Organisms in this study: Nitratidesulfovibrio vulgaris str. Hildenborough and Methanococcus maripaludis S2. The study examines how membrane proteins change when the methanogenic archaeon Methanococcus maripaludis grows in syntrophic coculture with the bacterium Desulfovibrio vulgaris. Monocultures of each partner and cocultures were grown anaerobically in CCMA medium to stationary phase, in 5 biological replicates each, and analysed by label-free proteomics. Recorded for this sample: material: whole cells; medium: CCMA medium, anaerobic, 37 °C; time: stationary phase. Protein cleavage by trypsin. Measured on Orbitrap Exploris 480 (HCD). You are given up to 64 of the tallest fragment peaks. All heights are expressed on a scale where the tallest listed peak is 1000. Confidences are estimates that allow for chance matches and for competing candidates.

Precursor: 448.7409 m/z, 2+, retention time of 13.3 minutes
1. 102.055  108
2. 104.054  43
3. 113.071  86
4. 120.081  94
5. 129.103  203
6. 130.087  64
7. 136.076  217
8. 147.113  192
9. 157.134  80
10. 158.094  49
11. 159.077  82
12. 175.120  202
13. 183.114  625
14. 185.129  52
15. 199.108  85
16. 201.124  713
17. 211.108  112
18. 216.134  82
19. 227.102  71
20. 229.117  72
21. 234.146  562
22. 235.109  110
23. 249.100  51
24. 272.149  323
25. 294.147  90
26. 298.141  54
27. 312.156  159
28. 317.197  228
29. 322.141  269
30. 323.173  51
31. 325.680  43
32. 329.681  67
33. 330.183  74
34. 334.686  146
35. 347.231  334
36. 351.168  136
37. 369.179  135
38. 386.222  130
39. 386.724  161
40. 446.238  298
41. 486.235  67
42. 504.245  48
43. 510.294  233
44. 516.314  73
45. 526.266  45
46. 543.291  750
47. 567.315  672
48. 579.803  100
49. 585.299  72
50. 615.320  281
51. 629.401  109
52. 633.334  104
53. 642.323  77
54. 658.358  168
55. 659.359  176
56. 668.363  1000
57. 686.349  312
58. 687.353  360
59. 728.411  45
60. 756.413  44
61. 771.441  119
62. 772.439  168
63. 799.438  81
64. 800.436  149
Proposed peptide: EVTGYISK
Confidence: confident, 99%
Molecular formula: C40H65N9O14; Mass error: +2.4 ppm; Bond coverage: 6 of 7; From protein: Small ribosomal subunit protein uS17 (rps17, Q6LXE4); Position in protein: 51-58; Precursor neutral mass: 895.467 Da
Peak identities: 102.055 a1; 129.103 y1-H2O; 130.087 y1-NH3; 136.076 Imm-Y; 147.113 y1; 159.077 internal-TG; 201.124 a2; 211.108 b2-H2O; 216.134 y2-H2O; 229.117 b2; 234.146 y2; 312.156 b3-H2O; 322.141 internal-TGY; 325.680 y6-H2O²⁺; 334.686 y6²⁺; 347.231 y3; 369.179 b4-H2O; 510.294 y4; 567.315 y5; 668.363 y6
Likely also present: LAERDTLPEAAR/3 at m/z 447.91, with 175.120 y1; 185.129 b2; 317.197 y3; 446.238 y4; 543.291 y5; 585.299 b5; 686.349 b6; 799.438 b7